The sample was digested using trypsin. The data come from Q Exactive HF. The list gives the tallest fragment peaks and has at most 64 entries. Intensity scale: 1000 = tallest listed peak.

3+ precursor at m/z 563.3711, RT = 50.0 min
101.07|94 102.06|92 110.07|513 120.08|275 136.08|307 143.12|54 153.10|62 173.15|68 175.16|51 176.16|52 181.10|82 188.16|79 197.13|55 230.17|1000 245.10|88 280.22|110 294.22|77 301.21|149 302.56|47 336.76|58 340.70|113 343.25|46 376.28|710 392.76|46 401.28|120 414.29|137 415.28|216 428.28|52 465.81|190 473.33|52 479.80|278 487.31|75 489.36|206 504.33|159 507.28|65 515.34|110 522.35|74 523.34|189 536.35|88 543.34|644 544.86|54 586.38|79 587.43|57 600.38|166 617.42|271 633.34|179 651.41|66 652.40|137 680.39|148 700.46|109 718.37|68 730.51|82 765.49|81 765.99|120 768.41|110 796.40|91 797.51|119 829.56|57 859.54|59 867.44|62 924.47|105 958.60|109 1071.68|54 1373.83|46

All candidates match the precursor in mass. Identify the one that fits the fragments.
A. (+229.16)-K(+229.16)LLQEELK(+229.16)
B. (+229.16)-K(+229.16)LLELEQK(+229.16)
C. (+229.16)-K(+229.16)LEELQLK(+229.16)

Pick C, (+229.16)-K(+229.16)LEELQLK(+229.16). How many b and y ions does each candidate match? 5 for A, 4 for B and 14 for C.

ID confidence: secure
Fragment matches: imm. Q at 101.07, imm. E at 102.06, whole tag at 230.17, b1(2+) at 294.22, y1 at 376.28, b3(2+) at 415.28, b4(2+) at 479.80, y2 at 489.36, b5(2+) at 536.35, b1 at 587.43, b6(2+) at 600.38, y3 at 617.42, y4 at 730.51, b3 at 829.56, y5 at 859.54, b4 at 958.60, b5 at 1071.68